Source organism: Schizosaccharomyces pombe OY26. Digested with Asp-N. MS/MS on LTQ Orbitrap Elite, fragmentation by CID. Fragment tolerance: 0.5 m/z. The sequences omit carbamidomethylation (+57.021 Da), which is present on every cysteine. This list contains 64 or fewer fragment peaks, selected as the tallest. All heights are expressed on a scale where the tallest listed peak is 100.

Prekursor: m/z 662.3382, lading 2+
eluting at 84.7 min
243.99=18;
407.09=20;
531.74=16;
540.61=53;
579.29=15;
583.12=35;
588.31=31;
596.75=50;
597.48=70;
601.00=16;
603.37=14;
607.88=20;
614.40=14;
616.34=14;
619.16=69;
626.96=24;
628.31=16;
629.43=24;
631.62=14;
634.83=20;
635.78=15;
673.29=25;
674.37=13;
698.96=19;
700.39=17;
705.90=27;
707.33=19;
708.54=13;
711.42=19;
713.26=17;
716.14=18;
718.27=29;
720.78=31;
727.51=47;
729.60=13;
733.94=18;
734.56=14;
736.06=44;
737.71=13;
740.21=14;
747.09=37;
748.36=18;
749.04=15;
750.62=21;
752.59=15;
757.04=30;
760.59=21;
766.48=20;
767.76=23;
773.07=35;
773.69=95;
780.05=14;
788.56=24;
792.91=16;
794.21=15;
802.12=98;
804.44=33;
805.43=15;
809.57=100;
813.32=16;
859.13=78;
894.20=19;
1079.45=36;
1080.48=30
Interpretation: NEYLIPSMMIL
Match probability: 55%
Observed mass: 1322.662 Da
Interpreted peaks: 804.44 (y_7), 243.99 (b_2 +NE), 407.09 (b_3 +Y), 1079.45 (b_9), 673.29 (y_6-H2O), 616.34 (b_5-NH3), 713.26 (b_6-NH3), 674.37 (y_6-H2O+i), 805.43 (y_7+i)